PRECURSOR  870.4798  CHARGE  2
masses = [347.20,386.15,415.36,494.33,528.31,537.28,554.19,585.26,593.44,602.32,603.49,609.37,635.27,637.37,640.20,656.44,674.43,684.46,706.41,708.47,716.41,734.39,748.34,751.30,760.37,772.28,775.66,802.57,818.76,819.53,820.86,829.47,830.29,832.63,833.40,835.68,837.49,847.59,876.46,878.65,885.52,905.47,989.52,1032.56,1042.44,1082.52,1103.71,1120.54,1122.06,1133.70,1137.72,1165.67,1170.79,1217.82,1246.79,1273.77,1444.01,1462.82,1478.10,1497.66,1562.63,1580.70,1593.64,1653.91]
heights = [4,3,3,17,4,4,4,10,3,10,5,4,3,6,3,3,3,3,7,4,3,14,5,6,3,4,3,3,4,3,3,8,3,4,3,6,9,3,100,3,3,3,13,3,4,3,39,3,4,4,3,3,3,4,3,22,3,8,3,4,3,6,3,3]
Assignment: VYGFGLNLPATIATFR
ID confidence: high
PTMs: none
Mass error: +2.5 ppm
Backbone bonds with an ion: 7 of 15
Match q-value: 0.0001
Residues the ladder does not order: V1-F4, G5-L6, P9-A10, A13-R16
Marked peaks:
494.33,y4
609.37,a6
637.37,b6
708.47,y6
734.39,b7-NH3
751.30,b7
847.59,b8-NH3
876.46,y8
989.52,y9
1032.56,b10
1103.71,y10
1133.70,b11
1246.79,b12
1273.77,y12

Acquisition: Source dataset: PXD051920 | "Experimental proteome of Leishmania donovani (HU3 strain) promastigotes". The sample was obtained from Leishmania donovani. Sample conditions: strain: HU3; material: promastigote cells; time: mid-logarithmic growth phase; medium: RPMI with 10% fetal bovine serum and hemin. The protease used was trypsin. What were the spectra measured on? LTQ Orbitrap Velos. The fragment scans are low resolution (about ±0.5 m/z).